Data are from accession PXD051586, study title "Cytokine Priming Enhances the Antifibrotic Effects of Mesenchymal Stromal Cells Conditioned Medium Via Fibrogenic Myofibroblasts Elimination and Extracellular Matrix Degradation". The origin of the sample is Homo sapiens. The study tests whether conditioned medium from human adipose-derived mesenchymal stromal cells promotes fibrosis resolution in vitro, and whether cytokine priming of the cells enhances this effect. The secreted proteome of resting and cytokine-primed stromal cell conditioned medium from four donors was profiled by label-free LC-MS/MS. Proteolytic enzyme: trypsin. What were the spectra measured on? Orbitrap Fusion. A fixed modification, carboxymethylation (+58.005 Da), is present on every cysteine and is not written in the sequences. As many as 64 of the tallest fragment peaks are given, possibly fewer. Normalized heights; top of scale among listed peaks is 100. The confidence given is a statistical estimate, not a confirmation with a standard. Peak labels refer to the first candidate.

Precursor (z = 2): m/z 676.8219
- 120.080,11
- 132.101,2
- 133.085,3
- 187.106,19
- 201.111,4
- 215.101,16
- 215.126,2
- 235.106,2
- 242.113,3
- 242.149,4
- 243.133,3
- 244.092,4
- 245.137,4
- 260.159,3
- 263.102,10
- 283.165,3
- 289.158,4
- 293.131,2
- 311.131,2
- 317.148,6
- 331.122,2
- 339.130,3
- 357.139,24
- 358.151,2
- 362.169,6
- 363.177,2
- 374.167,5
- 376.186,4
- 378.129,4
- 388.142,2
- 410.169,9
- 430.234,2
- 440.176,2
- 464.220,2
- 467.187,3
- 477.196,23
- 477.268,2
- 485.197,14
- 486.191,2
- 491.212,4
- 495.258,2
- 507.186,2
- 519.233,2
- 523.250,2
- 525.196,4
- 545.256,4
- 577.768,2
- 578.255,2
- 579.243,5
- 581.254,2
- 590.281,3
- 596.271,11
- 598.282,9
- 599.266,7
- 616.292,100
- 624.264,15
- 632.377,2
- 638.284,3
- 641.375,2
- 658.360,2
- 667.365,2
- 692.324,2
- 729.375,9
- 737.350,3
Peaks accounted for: 120.080: imm(F) | 132.101: y1 | 187.106: a2 | 215.101: b2 | 235.106: internal FD-CO | 242.113: internal PGS | 242.149: y2-H2O | 243.133: y2-NH3 | 244.092: internal DQ | 260.159: y2 | 263.102: internal FD | 331.122: internal SDQ | 357.139: internal PGSD | 362.169: b3 | 376.186: internal DFI | 388.142: internal GSDQ | 410.169: internal FDF | 477.196: b4 | 485.197: internal PGSDQ | 519.233: y5 | 523.250: internal FDFI | 596.271: a5 | 598.282: y6-H2O | 599.266: y6-NH3 | 616.292: y6 | 624.264: b5 | 729.375: y7 | 737.350: b6
Peptide matches:
  DVFDFIPGSDQL - 0.99
Taxon: Homo sapiens
Cleavage: one end was not made by the enzyme
Stretches of unproven order: D1-V2, G8-D10